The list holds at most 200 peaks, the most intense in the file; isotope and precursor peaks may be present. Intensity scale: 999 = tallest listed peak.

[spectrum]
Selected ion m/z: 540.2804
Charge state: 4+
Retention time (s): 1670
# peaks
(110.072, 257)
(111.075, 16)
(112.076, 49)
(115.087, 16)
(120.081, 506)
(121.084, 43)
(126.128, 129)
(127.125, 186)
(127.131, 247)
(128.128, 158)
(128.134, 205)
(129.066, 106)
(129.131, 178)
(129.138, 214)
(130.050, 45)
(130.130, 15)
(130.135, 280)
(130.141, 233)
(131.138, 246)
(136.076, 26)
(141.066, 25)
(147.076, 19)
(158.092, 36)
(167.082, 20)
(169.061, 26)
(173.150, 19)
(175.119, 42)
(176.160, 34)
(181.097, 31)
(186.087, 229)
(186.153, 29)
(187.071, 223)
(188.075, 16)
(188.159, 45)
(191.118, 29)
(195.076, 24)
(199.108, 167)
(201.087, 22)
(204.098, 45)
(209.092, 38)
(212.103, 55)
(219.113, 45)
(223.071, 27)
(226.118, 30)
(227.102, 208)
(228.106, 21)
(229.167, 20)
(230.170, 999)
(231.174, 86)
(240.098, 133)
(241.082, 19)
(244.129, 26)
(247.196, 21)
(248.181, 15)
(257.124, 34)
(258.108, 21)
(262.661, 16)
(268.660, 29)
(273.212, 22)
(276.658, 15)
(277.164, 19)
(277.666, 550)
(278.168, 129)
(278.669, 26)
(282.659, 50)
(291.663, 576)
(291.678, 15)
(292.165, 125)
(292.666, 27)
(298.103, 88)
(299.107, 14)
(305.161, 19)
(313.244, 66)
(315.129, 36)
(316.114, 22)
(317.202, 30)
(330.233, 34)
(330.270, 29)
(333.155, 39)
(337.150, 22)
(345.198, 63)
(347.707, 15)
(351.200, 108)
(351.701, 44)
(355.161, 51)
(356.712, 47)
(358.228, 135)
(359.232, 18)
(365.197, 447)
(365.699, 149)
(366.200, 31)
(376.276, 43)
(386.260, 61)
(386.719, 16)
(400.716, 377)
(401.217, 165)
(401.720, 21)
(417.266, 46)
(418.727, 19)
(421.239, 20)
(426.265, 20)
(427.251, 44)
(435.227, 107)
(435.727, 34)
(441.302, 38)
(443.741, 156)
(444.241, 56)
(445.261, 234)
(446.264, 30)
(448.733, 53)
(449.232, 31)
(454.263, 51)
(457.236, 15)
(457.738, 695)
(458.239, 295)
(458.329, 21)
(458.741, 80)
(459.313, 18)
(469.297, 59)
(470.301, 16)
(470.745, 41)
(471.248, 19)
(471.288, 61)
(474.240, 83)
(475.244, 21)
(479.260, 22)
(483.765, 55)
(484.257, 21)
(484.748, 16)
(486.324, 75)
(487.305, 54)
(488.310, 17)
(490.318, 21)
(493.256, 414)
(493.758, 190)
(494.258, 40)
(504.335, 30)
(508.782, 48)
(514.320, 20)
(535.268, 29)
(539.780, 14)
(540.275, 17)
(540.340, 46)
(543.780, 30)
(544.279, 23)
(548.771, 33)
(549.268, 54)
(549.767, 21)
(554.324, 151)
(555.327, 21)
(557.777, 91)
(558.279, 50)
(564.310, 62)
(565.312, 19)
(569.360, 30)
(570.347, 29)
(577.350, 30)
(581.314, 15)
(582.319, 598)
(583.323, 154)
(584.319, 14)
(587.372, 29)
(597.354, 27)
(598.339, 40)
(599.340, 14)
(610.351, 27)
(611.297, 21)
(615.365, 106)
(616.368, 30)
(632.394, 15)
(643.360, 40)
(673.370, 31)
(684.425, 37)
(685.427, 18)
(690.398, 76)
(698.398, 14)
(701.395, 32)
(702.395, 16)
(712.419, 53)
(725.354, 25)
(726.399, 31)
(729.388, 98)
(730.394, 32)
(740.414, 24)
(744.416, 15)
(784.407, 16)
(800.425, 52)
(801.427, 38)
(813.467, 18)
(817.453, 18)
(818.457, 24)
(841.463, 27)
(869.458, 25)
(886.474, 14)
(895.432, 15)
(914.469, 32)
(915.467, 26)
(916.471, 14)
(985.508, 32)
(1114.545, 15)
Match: (tmt)-QSHFANAEPEQK(tmt)EQG
Confidence: 0.99
Other possibilities: n/a
Elemental formula: C87[13C]8H146N24[15N]2O31
Protein: Convicilin (cvc, Q9M3X6)
Precursor neutral mass: 2157.092 Da
Marked peaks:
mz,ion
204.098,y2 +QG
690.398,y4 +K(tmt)E
818.457,y5 +Q
358.228,b1 +(tmt)-Q
445.261,b2 +S
582.319,b3 +H
291.663,b3(2+)
729.388,b4 +F
365.197,b4(2+)
800.425,b5 +A
400.716,b5(2+)
914.469,b6 +N
457.738,b6(2+)
985.508,b7 +A
493.256,b7(2+)
1114.545,b8 +E
557.777,b8(2+)
186.087,y2-18
187.071,y2-17
315.129,y3-18
316.114,y3-17
673.370,y4-17
427.251,b2-18
564.310,b3-18
282.659,b3-18(2+)
448.733,b6-18(2+)
548.771,b8-18(2+)
549.268,b8-17(2+)
330.233,a1
417.266,a2
554.324,a3
701.395,a4
886.474,a6
540.275,prec(4+)
191.118,internal FA-28
199.108,internal EP-28
201.087,internal AE
209.092,internal EP-18
219.113,internal FA
227.102,internal EP
240.098,internal EQ-18
257.124,internal ANA
258.108,internal EQ
333.155,internal FAN
337.150,internal PEQ-18
355.161,internal PEQ
458.329,internal QK(tmt)-28
459.313,internal K(tmt)E-28
469.297,internal K(tmt)E-18
486.324,internal QK(tmt)
487.305,internal K(tmt)E
597.354,internal EQK(tmt)-18
615.365,internal EQK(tmt)
712.419,internal PEQK(tmt)
841.463,internal PEQK(tmt)E
110.072,immonium H
120.081,immonium F
230.170,whole tag
126.128,reporter
127.125,reporter
127.131,reporter
128.128,reporter
128.134,reporter
129.131,reporter
129.138,reporter
130.130,reporter
130.135,reporter
130.141,reporter
131.138,reporter
111.075,immonium H iso1
121.084,immonium F iso1
188.075,y2-17 iso1
228.106,internal EP iso1
231.174,whole tag iso1
292.165,b3(2+) iso1
292.666,b3(2+) iso2
359.232,b1 iso1
365.699,b4(2+) iso1
366.200,b4(2+) iso2
401.217,b5(2+) iso1
401.720,b5(2+) iso2
446.264,b2 iso1
449.232,b6-18(2+) iso1
458.239,b6(2+) iso1
458.741,b6(2+) iso2
470.301,internal K(tmt)E-18 iso1
488.310,internal K(tmt)E iso1
493.758,b7(2+) iso1
494.258,b7(2+) iso2
549.767,b8-17(2+) iso1
555.327,a3 iso1
558.279,b8(2+) iso1
565.312,b3-18 iso1
583.323,b3 iso1
616.368,internal EQK(tmt) iso1
702.395,a4 iso1
730.394,b4 iso1
801.427,b5 iso1
915.467,b6 iso1
916.471,b6 iso2

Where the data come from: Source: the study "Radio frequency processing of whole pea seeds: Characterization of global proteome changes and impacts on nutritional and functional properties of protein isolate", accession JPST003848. Sample origin: Lathyrus oleraceus subsp. oleraceus. Sample details: material: seed protein isolate. Proteolysis was carried out with trypsin. Instrument and fragmentation method: Q Exactive, HCD.